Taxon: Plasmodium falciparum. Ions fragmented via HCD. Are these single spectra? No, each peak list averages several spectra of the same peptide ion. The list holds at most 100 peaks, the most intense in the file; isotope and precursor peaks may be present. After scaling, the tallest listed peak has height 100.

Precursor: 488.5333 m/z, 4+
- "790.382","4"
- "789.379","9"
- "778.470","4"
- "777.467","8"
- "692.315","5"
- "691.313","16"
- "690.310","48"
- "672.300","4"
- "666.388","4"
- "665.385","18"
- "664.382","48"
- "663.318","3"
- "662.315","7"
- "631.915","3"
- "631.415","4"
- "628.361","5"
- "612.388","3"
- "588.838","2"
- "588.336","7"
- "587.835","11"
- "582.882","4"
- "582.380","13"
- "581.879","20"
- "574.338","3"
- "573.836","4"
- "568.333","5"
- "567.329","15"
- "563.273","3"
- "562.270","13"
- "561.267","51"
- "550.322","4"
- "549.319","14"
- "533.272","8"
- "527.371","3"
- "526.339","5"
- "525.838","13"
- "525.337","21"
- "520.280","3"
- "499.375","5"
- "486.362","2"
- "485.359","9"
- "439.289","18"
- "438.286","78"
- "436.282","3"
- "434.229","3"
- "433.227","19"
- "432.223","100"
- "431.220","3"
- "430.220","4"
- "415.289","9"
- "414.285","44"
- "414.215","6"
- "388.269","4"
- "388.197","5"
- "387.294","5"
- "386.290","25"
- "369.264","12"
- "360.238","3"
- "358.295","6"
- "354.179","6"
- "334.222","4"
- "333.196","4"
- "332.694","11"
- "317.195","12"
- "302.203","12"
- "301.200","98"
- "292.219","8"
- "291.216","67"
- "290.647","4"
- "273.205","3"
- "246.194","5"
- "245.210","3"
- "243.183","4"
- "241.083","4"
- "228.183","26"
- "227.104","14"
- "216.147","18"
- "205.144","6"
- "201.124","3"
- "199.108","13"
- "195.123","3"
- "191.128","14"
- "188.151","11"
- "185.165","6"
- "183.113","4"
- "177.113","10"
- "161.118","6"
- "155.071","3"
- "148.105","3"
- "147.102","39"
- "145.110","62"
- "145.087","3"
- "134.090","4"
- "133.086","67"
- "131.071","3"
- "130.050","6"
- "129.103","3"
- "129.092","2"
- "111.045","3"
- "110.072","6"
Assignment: (+144.10)-ATDEEVIK(+144.10)LPEFK(+144.10)
Reliability: 99%
Calculated mass: 1950.1039 Da | Share of listed intensity explained: 66% | Bonds covered: 12 of 12
Explained peaks: 291.216 = y1, 438.286 = y2, 567.329 = y3, 664.382 = y4, 332.694 = y4^2, 777.467 = y5, 525.337 = y6^2, 581.879 = y7^2, 631.415 = y8^2, 216.147 = b1, 317.195 = b2, 432.223 = b3, 561.267 = b4, 690.310 = b5, 789.379 = b6, 587.835 = b8^2, 273.205 = y1-H2O, 549.319 = y3-H2O, 414.215 = b3-H2O, 672.300 = b5-H2O, 188.151 = a1, 533.272 = a4, 662.315 = a5, 199.108 = int(PE-CO), 227.104 = int(PE), 358.295 = int(IK(+144.10)-CO), 386.290 = int(IK(+144.10)), 485.359 = int(VIK(+144.10)), 499.375 = int(IK(+144.10)L), 612.388 = int(K(+144.10)LPE), 145.110 = whole tag, 292.219 = y1 isotope, 333.196 = y4^2 isotope, 387.294 = int(IK(+144.10)) isotope, 433.227 = b3 isotope, 434.229 = b3 2nd isotope, 439.289 = y2 isotope, 486.362 = int(VIK(+144.10)) isotope, 525.838 = y6^2 isotope, 526.339 = y6^2 2nd isotope, 550.322 = y3-H2O isotope, 562.270 = b4 isotope, 563.273 = b4 2nd isotope, 568.333 = y3 isotope, 582.380 = y7^2 isotope, 582.882 = y7^2 2nd isotope, 588.336 = b8^2 isotope, 588.838 = b8^2 2nd isotope, 631.915 = y8^2 isotope, 663.318 = a5 isotope, 665.385 = y4 isotope, 666.388 = y4 2nd isotope, 691.313 = b5 isotope, 692.315 = b5 2nd isotope, 778.470 = y5 isotope, 790.382 = b6 isotope